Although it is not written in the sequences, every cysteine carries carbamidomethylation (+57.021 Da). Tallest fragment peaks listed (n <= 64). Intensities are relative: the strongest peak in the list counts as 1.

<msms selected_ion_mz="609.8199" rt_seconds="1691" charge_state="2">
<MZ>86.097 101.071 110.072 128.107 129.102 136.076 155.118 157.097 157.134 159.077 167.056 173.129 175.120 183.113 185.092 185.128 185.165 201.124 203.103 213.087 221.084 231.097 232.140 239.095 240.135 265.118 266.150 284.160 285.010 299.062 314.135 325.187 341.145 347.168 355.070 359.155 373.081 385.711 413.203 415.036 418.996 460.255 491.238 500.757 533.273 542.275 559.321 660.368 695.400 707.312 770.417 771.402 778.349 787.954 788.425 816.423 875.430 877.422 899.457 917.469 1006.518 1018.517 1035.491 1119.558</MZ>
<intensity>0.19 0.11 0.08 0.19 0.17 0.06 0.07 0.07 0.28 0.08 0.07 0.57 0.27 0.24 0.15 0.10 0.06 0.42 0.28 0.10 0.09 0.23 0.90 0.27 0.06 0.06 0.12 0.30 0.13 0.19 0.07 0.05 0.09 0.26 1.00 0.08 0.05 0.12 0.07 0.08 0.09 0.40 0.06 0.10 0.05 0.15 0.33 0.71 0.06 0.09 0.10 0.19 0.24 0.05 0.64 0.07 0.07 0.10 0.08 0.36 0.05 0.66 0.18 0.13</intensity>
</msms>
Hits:
#1 VTTEQTVLDGR (confidence 0.99)
Molecular formula: C50H87N15O20
Matched intensity: 63%
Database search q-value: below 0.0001
Protein match: Cytochrome P450 (FRAAL5490, Q0REI7)
Protein positions: 319-329
Taxon: Frankia alni
Precursor neutral mass: 1217.625 Da
Ion assignments: {"y2": 232.140, "y6": 660.368, "y9": 1018.517, "y7": 788.425, "a2": 173.129, "b2": 201.124, "y4": 460.255, "y8": 917.469, "y5": 559.321, "b3-H2O": 284.160, "int(TT)": 203.103, "y1": 175.120, "y3": 347.168, "b2-H2O": 183.113, "int(TE)": 231.097, "y7-NH3": 771.402, "imm(L/I)": 86.097, "int(TT-H2O)": 185.092, "y10": 1119.558, "y7-H2O^2+": 385.711, "imm(Q)": 101.071, "y7-H2O": 770.417, "int(TE-H2O)": 213.087, "y9-H2O^2+": 500.757, "int(TEQ-H2O)": 341.145, "int(TEQ)": 359.155, "y8-H2O": 899.457, "b4-H2O": 413.203}

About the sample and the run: Biological source: Frankia alni ACN14a. Cleavage enzyme: trypsin. The mass spectrometer used for acquisition was Q Exactive.